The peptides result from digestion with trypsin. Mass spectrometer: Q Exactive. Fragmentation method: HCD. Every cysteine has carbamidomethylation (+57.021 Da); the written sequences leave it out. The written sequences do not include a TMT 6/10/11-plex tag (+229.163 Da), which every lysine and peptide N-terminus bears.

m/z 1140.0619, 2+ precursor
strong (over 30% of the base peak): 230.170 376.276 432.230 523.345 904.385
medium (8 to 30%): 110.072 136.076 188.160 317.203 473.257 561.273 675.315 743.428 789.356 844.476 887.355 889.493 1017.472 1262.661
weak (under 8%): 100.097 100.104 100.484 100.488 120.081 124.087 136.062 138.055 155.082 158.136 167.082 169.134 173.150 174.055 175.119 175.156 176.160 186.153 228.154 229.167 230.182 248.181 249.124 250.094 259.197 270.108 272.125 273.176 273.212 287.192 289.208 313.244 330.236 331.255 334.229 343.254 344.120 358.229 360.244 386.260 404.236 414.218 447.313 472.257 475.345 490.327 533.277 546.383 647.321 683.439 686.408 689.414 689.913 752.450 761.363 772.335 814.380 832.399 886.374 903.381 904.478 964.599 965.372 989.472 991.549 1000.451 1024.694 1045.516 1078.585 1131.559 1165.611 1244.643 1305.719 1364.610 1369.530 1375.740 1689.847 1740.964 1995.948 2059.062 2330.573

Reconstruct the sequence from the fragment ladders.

The neutral mass calculated from the precursor m/z 1140.0619 and charge 2+ is 2278.109 Da.

Start at 19.018 (water plus a proton) and follow the y series from the C-terminus:
y1 376.276: +357.258 = K(+229.16)
y2 523.345: +147.069 = F
y3 686.408: +163.063 = Y
y4 743.428: +57.020 = G
y5 844.476: +101.048 = T
y6 991.549: +147.073 = F
y7 1078.585: +87.036 = S
y8 1165.611: +87.026 = S
y9 1262.661: +97.050 = P
y10 1375.740: +113.079 = L/I
Gap between the last y ion and the whole peptide (MH+): 903.38 = a gap of unknown composition

b ladder, read from the N-terminal end, beginning with a proton (1.007):
b1 317.203: +316.196 = S with the terminal +229.16
b2 432.230: +115.027 = D
b3 561.273: +129.043 = E
b4 675.315: +114.042 = N
b5 789.356: +114.041 = N
b6 904.385: +115.029 = D
b7 1017.472: +113.087 = L/I

Peptide match SDENNDLPSSFTGYFK; calc. mass 2278.116 Da. Telling L from I takes more than these masses.

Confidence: very high, 99%
Interpreted peaks:
  904.385 b(6)
  230.170 intact tag
  432.230 b(2)
  376.276 y(1)
  523.345 y(2)
  1262.661 y(9)
  1017.472 b(7)
  743.428 y(4)
  561.273 b(3)
  317.203 b(1)
  844.476 y(5)
  789.356 b(5)
  887.355 b(6)-NH3
  675.315 b(4)
  136.076 immonium Y
  289.208 a(1)
  1375.740 y(10)
  686.408 y(3)
  120.081 immonium F
  886.374 b(6)-H2O
  761.363 a(5)
  533.277 a(3)
  989.472 a(7)
  991.549 y(6)
  1131.559 precursor-NH3++
  1078.585 y(7)
  647.321 a(4)
  404.236 a(2)
  1165.611 y(8)
  772.335 b(5)-NH3
  1244.643 y(9)-H2O
  1000.451 b(7)-NH3
  344.120 int. NND
  414.218 b(2)-H2O
  272.125 int. PSS
  249.124 int. FT